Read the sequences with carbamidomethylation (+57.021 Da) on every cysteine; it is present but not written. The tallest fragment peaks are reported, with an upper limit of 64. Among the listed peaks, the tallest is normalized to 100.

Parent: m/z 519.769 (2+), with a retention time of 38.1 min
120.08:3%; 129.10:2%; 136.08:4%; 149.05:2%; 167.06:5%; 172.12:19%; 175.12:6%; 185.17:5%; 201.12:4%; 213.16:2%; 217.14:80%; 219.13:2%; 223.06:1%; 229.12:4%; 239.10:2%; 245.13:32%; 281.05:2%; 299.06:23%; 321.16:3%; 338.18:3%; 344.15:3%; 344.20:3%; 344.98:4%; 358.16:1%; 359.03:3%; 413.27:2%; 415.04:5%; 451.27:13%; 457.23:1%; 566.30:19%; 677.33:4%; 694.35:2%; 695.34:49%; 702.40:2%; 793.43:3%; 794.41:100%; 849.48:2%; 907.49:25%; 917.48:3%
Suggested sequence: MLVEN[+0.9840]LYR [near certain]
Formula: C46H75N11O14S
Calculated mass: 1037.5216 Da
Matched intensity: 81%
Bonds covered: 7 of 7
Protein: Torsin-3A (TOR3A, Q9H497)
Protein positions: 179-186
Precursor neutral mass: 1037.523 Da
Stretches of unproven order: none
Peak identities: 175.12 = y1 | 338.18 = y2 | 451.27 = y3 | 566.30 = y4 | 695.34 = y5 | 794.41 = y6 | 907.49 = y7 | 245.13 = b2 | 344.20 = b3 | 321.16 = y2-NH3 | 677.33 = y5-H2O | 217.14 = a2 | 185.17 = int LV-CO | 201.12 = int VE-CO | 213.16 = int LV | 229.12 = int VE | 344.15 = int VEN[+0.9840] | 358.16 = int EN[+0.9840]L | 457.23 = int LVEN[+0.9840] | 136.08 = imm(Y)

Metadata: Sampled organism(s): Homo sapiens. The enzyme used for digestion was trypsin. Note that fragmentation was by HCD.